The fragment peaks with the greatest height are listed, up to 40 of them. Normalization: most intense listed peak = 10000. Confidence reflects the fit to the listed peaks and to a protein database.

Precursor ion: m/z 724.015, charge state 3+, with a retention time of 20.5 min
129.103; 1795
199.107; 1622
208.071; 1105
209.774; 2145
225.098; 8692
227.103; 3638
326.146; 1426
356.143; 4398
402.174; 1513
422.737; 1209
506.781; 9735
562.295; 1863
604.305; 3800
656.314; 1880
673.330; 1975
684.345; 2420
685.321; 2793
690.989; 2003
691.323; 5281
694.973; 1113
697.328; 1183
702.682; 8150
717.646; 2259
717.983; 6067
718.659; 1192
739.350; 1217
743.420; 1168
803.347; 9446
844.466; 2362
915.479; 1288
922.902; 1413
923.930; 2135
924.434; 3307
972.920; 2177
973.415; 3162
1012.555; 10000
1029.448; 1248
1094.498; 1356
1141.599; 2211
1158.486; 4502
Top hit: ARQENGM(ox)PEEPATTARGGPGK
Posterior probability: 0.90
Modified residues: oxidation on M7
Theoretical neutral mass: 2169.0233 Da
Backbone bonds with an ion: 6 of 20
From protein: Serine/threonine-protein kinase PAK 4 (PAK4, O96013)
Residues: 111-131
Precursor neutral mass: 2169.023 Da
Interpreted peaks:
129.103; 1795 y1-H2O
199.107; 1622 ?
208.071; 1105 ?
209.774; 2145 ?
225.098; 8692 ?
227.103; 3638 ?
326.146; 1426 ?
356.143; 4398 PEE internal
402.174; 1513 b7++
422.737; 1209 y9++
506.781; 9735 y11++
562.295; 1863 y12-H2O++
604.305; 3800 ?
656.314; 1880 b6
673.330; 1975 ?
684.345; 2420 y14++
685.321; 2793 ?
690.989; 2003 ?
691.323; 5281 ?
694.973; 1113 ?
697.328; 1183 ?
702.682; 8150 parent-CH4SO+++
717.646; 2259 ?
717.983; 6067 ?
718.659; 1192 ?
739.350; 1217 b7-CH4SO
743.420; 1168 y8
803.347; 9446 b7
844.466; 2362 y9
915.479; 1288 ?
922.902; 1413 ?
923.930; 2135 ?
924.434; 3307 ?
972.920; 2177 ?
973.415; 3162 ?
1012.555; 10000 y11
1029.448; 1248 b9
1094.498; 1356 ?
1141.599; 2211 y12
1158.486; 4502 b10

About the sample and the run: Taxon: Homo sapiens. The sample: material: cultured breast cancer cells. Digestion protease: trypsin. Fragmented by HCD.